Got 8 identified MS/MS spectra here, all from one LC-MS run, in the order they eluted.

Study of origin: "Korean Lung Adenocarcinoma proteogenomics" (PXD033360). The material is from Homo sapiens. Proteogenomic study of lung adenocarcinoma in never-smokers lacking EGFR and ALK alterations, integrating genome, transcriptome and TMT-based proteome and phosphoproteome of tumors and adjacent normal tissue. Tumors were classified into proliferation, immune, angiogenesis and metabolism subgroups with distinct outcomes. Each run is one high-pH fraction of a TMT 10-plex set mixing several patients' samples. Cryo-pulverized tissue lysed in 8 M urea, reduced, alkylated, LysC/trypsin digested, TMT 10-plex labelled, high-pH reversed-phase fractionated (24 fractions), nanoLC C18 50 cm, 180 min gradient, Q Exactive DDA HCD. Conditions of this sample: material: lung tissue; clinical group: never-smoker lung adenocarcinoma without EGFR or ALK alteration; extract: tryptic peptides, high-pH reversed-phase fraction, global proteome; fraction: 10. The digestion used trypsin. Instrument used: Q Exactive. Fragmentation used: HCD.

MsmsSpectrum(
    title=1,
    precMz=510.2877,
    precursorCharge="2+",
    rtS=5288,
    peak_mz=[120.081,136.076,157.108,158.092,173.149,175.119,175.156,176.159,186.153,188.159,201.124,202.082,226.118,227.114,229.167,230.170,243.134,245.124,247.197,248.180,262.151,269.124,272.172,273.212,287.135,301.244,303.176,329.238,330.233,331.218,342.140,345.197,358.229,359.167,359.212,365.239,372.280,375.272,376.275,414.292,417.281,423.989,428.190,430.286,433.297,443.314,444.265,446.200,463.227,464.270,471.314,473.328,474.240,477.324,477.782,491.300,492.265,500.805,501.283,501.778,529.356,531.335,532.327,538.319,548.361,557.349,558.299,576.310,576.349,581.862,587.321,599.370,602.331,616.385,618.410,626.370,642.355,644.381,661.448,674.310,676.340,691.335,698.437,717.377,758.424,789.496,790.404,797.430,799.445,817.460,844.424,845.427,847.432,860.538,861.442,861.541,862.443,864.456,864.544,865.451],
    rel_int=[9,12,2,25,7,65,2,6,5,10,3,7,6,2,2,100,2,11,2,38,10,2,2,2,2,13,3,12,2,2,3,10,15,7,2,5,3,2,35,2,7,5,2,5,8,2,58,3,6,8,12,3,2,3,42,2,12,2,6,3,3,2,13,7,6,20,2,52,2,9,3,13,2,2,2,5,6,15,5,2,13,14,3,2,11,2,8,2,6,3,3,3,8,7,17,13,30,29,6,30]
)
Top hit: [TMT6plex]-VDLSNSR [high, 99%]
PTMs: a TMT 6/10/11-plex tag on the N-terminus; Matched intensity: 44%; Backbone bonds with an ion: 6 of 6; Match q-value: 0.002; Organism: Homo sapiens; Residues the ladder does not order: none
Ions assigned: 157.11 = y1-H2O+, 158.09 = y1-NH3+, 175.12 = y1+, 230.17 = intact tag, 245.12 = y2-NH3+, 262.15 = y2+, 301.24 = a1+, 329.24 = b1+, 359.17 = y3-NH3+, 444.27 = b2+, 446.20 = y4-NH3+, 463.23 = y4+, 501.28 = precursor-H2O++, 501.78 = precursor-NH3++, 529.36 = a3+, 557.35 = b3+, 558.30 = y5-H2O+, 576.31 = y5+, 616.39 = a4+, 626.37 = b4-H2O+, 644.38 = b4+, 674.31 = y6-NH3+, 691.34 = y6+, 758.42 = b5+

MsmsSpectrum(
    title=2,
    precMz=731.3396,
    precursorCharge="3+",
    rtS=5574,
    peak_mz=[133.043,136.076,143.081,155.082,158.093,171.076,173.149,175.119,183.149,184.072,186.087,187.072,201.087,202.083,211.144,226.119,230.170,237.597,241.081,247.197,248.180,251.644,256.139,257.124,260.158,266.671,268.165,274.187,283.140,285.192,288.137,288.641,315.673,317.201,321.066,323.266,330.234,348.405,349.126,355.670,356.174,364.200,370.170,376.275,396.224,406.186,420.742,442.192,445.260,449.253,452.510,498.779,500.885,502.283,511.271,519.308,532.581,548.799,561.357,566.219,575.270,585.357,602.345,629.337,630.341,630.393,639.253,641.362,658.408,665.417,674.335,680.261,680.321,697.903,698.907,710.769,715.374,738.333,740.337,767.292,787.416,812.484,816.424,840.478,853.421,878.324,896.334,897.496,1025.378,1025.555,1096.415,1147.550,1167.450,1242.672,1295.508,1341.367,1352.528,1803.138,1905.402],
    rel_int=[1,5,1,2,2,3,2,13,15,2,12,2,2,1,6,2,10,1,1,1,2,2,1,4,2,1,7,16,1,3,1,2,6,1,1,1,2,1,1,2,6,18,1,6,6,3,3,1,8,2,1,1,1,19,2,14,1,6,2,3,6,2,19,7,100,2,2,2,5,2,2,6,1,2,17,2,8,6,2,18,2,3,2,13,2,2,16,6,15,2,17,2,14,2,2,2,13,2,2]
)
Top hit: [TMT6plex]-SGAGQPLGQAAEESNC[Carbamidomethyl]C[Carbamidomethyl]AR [high, 99%]
PTMs: a TMT 6/10/11-plex tag on the N-terminus, carbamidomethylation on C16 and carbamidomethylation on C17; Matched intensity: 64%; Backbone bonds with an ion: 15 of 18; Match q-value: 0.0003; Organism: Homo sapiens; Residues the ladder does not order: G2-A3, P6-L7, C17-A18
Ions assigned: 133.04 = C(cam) immonium, 143.08 = internal AA, 158.09 = y1-NH3+, 175.12 = y1+, 183.15 = internal PL-CO, 184.07 = internal SN-H2O, 186.09 = internal GQ, 201.09 = internal AE, 202.08 = internal SN, 211.14 = internal PL, 226.12 = internal QP, 230.17 = intact tag, 257.12 = internal AGQ, 268.17 = internal PLG, 283.14 = internal GQP, 317.20 = b1+, 321.07 = internal C[Carbamidomethyl]C[Carbamidomethyl], 396.22 = internal GQPL, 406.19 = y3+, 445.26 = b3+, 502.28 = b4+, 566.22 = y4+, 602.35 = a5+, 630.34 = b5+, 639.25 = y11-H2O++, 680.26 = y5+, 767.29 = y6+, 812.48 = a7+, 840.48 = b7+, 878.32 = y7-H2O+, 896.33 = y7+, 897.50 = b8+, 1025.38 = y8+, 1025.56 = b9+, 1096.42 = y9+, 1167.45 = y10+, 1295.51 = y11+, 1352.53 = y12+

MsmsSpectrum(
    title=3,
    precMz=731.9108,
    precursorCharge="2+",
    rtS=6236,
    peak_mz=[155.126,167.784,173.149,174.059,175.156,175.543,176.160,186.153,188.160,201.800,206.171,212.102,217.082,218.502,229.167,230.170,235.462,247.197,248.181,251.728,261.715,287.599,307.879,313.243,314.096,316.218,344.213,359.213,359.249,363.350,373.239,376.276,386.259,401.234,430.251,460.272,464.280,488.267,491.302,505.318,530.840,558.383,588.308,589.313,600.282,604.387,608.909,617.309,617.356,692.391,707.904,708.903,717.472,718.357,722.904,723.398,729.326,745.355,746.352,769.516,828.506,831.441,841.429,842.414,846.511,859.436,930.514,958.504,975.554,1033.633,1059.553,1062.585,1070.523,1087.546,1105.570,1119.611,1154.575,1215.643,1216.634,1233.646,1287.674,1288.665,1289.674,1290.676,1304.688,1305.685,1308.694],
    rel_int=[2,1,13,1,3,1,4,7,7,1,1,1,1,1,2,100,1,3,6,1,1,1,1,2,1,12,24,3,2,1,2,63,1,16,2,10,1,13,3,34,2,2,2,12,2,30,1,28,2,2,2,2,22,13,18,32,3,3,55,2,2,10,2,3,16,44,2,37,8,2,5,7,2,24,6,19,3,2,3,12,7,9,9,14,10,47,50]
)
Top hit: [TMT6plex]-NGSEELVEK[TMT6plex] [high, 99%]
PTMs: a TMT 6/10/11-plex tag on the N-terminus and a TMT 6/10/11-plex tag on K9; Matched intensity: 72%; Backbone bonds with an ion: 8 of 8; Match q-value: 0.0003; Organism: Homo sapiens; Residues the ladder does not order: none
Ions assigned: 217.08 = internal SE, 230.17 = intact tag, 316.22 = a1+, 344.21 = b1+, 359.25 = y1-NH3+, 373.24 = a2+, 376.28 = y1+, 401.23 = b2+, 460.27 = a3+, 488.27 = b3+, 505.32 = y2+, 589.31 = a4+, 600.28 = b4-NH3+, 604.39 = y3+, 617.31 = b4+, 717.47 = y4+, 718.36 = a5+, 722.90 = precursor-H2O++, 723.40 = precursor-NH3++, 729.33 = b5-NH3+, 746.35 = b5+, 828.51 = y5-H2O+, 831.44 = a6+, 841.43 = b6-H2O+, 842.41 = b6-NH3+, 846.51 = y5+, 859.44 = b6+, 930.51 = a7+, 958.50 = b7+, 975.55 = y6+, 1059.55 = a8+, 1062.59 = y7+, 1070.52 = b8-NH3+, 1087.55 = b8+, 1119.61 = y8+

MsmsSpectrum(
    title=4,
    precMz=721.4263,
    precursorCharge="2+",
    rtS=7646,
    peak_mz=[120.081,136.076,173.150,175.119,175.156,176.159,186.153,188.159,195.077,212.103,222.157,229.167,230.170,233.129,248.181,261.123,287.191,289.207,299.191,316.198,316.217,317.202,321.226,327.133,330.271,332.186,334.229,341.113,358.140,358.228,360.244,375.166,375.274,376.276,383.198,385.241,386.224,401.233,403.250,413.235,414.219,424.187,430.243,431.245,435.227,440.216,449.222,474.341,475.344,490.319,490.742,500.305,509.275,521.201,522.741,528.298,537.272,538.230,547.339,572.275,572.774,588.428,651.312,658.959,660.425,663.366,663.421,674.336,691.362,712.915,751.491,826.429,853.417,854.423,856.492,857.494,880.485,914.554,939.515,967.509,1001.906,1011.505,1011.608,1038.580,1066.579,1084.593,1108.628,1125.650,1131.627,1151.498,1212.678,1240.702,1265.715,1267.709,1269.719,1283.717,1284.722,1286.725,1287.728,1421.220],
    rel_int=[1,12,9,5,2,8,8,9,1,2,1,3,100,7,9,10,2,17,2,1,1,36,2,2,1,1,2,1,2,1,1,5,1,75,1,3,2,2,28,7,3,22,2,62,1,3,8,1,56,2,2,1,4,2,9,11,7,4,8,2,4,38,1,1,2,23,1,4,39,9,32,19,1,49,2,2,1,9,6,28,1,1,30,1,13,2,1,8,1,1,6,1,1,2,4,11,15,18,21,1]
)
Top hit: [TMT6plex]-SNPYYIVK[TMT6plex] [high, 99%]
PTMs: a TMT 6/10/11-plex tag on the N-terminus and a TMT 6/10/11-plex tag on K8; Matched intensity: 78%; Backbone bonds with an ion: 7 of 7; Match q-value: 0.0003; Organism: Homo sapiens; Residues the ladder does not order: none
Ions assigned: 136.08 = Y immonium, 212.10 = internal NP, 230.17 = intact tag, 233.13 = internal PY-CO, 261.12 = internal PY, 289.21 = a1+, 317.20 = b1+, 327.13 = internal YY, 375.17 = internal NPY, 376.28 = y1+, 403.25 = a2+, 413.24 = b2-H2O+, 414.22 = b2-NH3+, 424.19 = internal PYY, 431.25 = b2+, 440.22 = internal YYI, 475.34 = y2+, 500.31 = a3+, 528.30 = b3+, 537.27 = internal PYYI, 538.23 = internal NPYY, 588.43 = y3+, 663.37 = a4+, 674.34 = b4-NH3+, 691.36 = b4+, 712.92 = precursor-NH3++, 751.49 = y4+, 826.43 = a5+, 854.42 = b5+, 914.55 = y5+, 939.52 = a6+, 967.51 = b6+, 1011.61 = y6+, 1038.58 = a7+, 1066.58 = b7+, 1108.63 = y7-NH3+, 1125.65 = y7+

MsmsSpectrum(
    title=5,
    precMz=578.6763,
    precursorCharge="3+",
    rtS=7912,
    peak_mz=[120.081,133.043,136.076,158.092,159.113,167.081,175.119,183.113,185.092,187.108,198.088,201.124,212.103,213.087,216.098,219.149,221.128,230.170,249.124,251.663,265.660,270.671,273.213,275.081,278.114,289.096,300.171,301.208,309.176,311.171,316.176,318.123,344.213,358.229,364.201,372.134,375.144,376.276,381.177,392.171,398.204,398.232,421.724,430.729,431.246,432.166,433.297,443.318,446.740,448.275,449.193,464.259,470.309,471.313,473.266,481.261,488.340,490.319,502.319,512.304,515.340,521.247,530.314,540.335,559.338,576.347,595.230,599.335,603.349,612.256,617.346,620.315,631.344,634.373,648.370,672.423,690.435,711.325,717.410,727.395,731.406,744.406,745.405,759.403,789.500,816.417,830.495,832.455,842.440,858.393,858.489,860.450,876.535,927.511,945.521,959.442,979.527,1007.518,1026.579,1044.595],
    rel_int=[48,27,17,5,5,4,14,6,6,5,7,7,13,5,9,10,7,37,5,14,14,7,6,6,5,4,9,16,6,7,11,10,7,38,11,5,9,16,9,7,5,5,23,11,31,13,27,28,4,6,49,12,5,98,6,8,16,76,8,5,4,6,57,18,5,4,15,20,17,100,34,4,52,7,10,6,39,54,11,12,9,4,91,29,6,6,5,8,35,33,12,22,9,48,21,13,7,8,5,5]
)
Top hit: [TMT6plex]-NSVSQISVLSGGK[TMT6plex] [high, 99%]
PTMs: a TMT 6/10/11-plex tag on the N-terminus and a TMT 6/10/11-plex tag on K13; Matched intensity: 34%; Backbone bonds with an ion: 11 of 12; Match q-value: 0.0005; Organism: Homo sapiens; Residues the ladder does not order: L9-S10
Ions assigned: 230.17 = intact tag, 344.21 = b1+, 376.28 = y1+, 431.25 = b2+, 433.30 = y2+, 490.32 = y3+, 502.32 = a3+, 512.30 = b3-H2O+, 530.31 = b3+, 559.34 = y9++, 599.34 = b4-H2O+, 617.35 = b4+, 672.42 = y5-H2O+, 690.44 = y5+, 717.41 = a5+, 727.40 = b5-H2O+, 745.41 = b5+, 789.50 = y6+, 830.50 = a6+, 858.49 = b6+, 876.54 = y7+, 927.51 = b7-H2O+, 945.52 = b7+, 1026.58 = b8-H2O+, 1044.60 = b8+

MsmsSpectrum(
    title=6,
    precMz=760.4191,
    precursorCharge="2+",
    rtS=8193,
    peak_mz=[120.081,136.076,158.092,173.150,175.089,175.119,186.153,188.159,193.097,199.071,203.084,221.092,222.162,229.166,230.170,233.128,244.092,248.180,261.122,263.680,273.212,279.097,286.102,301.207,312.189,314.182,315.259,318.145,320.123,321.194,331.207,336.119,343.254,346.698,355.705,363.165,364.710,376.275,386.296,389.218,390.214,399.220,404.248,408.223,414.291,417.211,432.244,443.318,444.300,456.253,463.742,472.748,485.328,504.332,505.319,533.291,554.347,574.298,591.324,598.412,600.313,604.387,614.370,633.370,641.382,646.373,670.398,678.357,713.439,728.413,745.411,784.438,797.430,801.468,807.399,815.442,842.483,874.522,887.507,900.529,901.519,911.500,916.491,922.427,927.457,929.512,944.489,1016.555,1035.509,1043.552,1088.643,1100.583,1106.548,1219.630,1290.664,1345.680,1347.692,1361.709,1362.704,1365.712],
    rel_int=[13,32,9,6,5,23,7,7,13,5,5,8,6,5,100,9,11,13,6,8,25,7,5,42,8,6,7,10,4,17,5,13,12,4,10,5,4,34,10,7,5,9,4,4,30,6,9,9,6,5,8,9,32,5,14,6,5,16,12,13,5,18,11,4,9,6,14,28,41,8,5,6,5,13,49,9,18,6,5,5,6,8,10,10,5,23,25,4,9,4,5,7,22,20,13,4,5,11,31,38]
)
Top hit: [TMT6plex]-ALALDESPYGVR [high, 99%]
PTMs: a TMT 6/10/11-plex tag on the N-terminus; Matched intensity: 48%; Backbone bonds with an ion: 9 of 11; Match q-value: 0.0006; Organism: Homo sapiens; Residues the ladder does not order: P8-Y9, G10-V11
Ions assigned: 136.08 = Y immonium, 158.09 = y1-NH3+, 175.12 = y1+, 230.17 = intact tag, 273.21 = a1+, 301.21 = b1+, 314.18 = y3-NH3+, 318.15 = internal PYG, 331.21 = y3+, 386.30 = a2+, 414.29 = b2+, 417.21 = internal PYGV, 485.33 = b3+, 574.30 = y5-NH3+, 591.32 = y5+, 598.41 = b4+, 678.36 = y6+, 713.44 = b5+, 807.40 = y7+, 842.48 = b6+, 901.52 = a7+, 911.50 = b7-H2O+, 922.43 = y8+, 929.51 = b7+, 1035.51 = y9+, 1106.55 = y10+, 1219.63 = y11+

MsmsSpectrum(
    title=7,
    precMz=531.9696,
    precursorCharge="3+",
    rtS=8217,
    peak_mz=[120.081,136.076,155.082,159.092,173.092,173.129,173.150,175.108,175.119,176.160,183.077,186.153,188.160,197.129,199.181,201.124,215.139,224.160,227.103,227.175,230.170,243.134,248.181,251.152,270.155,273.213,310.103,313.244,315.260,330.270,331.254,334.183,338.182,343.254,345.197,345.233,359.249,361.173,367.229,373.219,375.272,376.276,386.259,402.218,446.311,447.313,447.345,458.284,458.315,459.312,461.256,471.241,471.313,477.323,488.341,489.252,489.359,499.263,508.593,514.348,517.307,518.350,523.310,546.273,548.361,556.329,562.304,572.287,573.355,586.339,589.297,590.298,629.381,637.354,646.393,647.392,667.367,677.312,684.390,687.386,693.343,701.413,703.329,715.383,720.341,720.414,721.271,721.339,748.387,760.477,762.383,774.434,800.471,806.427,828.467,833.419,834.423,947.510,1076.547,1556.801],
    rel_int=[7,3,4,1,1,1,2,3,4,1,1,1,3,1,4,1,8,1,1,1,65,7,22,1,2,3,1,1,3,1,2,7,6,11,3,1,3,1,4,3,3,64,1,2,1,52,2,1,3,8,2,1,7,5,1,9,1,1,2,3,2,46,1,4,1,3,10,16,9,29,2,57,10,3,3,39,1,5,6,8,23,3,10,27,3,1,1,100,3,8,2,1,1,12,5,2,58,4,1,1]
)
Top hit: [TMT6plex]-DGSTMLIEAAK[TMT6plex] [high, 99%]
PTMs: a TMT 6/10/11-plex tag on the N-terminus and a TMT 6/10/11-plex tag on K11; Matched intensity: 69%; Backbone bonds with an ion: 10 of 10; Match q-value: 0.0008; Residues the ladder does not order: none
Ions assigned: 199.18 = internal LI-CO, 215.14 = internal IE-CO, 224.16 = y2++, 227.18 = internal LI, 230.17 = intact tag, 243.13 = internal IE, 345.20 = b1+, 359.25 = y1-NH3+, 376.28 = y1+, 402.22 = b2+, 447.31 = y2+, 461.26 = a3+, 471.24 = b3-H2O+, 489.25 = b3+, 518.35 = y3+, 562.30 = a4+, 572.29 = b4-H2O+, 590.30 = b4+, 629.38 = y4-H2O+, 647.39 = y4+, 693.34 = a5+, 703.33 = b5-H2O+, 721.34 = b5+, 760.48 = y5+, 806.43 = a6+, 834.42 = b6+, 947.51 = b7+, 1076.55 = b8+

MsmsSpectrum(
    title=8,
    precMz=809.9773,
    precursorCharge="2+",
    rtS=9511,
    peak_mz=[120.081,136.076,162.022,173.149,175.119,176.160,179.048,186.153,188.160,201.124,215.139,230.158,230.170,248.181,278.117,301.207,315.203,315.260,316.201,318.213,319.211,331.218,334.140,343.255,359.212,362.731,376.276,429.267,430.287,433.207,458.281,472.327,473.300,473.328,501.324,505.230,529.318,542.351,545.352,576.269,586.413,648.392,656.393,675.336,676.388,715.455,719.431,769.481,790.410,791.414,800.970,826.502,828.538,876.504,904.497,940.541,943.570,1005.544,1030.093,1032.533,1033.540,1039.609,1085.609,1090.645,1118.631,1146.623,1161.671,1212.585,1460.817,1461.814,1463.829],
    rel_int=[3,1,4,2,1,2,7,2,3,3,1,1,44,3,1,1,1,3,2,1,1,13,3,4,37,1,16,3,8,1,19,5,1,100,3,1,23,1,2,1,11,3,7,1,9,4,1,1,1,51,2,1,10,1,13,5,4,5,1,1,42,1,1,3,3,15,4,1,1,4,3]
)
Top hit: [TMT6plex]-EVAFDLEIPK[TMT6plex] [high, 99%]
PTMs: a TMT 6/10/11-plex tag on the N-terminus and a TMT 6/10/11-plex tag on K10; Matched intensity: 82%; Backbone bonds with an ion: 9 of 9; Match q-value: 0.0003; Organism: Homo sapiens; Residues the ladder does not order: none
Ions assigned: 120.08 = F immonium, 230.17 = intact tag, 331.22 = a1+, 334.14 = internal AFD, 359.21 = b1+, 376.28 = y1+, 430.29 = a2+, 433.21 = internal VAFD, 458.28 = b2+, 473.33 = y2+, 501.32 = a3+, 505.23 = internal FDLE, 529.32 = b3+, 586.41 = y3+, 648.39 = a4+, 676.39 = b4+, 715.46 = y4+, 791.41 = b5+, 800.97 = precursor-H2O++, 828.54 = y5+, 876.50 = a6+, 904.50 = b6+, 943.57 = y6+, 1005.54 = a7+, 1033.54 = b7+, 1118.63 = a8+, 1146.62 = b8+, 1161.67 = y8+